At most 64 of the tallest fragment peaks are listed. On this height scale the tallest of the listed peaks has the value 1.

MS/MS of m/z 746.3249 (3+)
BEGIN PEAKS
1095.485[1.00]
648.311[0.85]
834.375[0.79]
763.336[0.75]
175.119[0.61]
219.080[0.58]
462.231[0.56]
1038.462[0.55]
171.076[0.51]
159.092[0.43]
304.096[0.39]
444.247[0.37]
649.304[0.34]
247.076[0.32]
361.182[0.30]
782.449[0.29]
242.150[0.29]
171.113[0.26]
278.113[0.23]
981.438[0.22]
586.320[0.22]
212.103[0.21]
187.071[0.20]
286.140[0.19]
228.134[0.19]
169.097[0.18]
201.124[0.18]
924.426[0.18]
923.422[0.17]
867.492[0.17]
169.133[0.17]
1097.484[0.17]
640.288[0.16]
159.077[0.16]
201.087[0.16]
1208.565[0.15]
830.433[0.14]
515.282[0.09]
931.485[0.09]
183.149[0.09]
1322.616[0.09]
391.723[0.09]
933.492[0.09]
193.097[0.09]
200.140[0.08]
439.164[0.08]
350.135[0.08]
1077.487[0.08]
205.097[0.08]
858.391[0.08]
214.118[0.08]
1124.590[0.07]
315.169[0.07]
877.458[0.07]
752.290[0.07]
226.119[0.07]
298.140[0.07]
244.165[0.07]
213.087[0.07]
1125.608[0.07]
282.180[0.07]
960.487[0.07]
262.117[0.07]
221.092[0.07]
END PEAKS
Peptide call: DMGYGEVYNLGGFADWTGER [very high]
Molecular formula: C99H137N25O33S | Monoisotopic mass: 2235.9531 Da | Intensity explained: 64% | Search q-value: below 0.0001 | Protein: Rhodanese-like domain protein (SPO2945, Q5LPA3) | Residues: 100-119 | Protein's organism: Ruegeria pomeroyi | Observed mass: 2235.953 Da | Stretches of unproven order: D1-M2, Y4-V7, G18-E19
Peaks accounted for:
159.077 → int TG
159.092 → immonium W
171.113 → int LG
175.119 → y1
187.071 → int GE
193.097 → int GY-28
200.140 → int NL-28
205.097 → int GF
219.080 → a2
221.092 → int GY
228.134 → int NL
247.076 → b2
262.117 → int GGF
278.113 → int YN
286.140 → int GEV
304.096 → b3
350.135 → int YGE
361.182 → y3
462.231 → y4
648.311 → y5
752.290 → b7
763.336 → y6
834.375 → y7
981.438 → y8
1038.462 → y9
1077.487 → y10-18
1095.485 → y10
1208.565 → y11
1322.616 → y12

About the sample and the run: Species in the dataset: Alteromonas macleodii and Ruegeria pomeroyi DSS-3. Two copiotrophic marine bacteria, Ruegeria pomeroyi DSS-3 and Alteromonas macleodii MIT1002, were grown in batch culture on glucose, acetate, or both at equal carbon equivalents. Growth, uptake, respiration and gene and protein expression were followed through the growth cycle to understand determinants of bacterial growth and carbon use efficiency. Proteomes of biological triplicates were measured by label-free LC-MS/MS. Conditions of this sample: strain: DSS-3; material: cells; medium: acetate. The protease used was trypsin. The instrument was Orbitrap Fusion.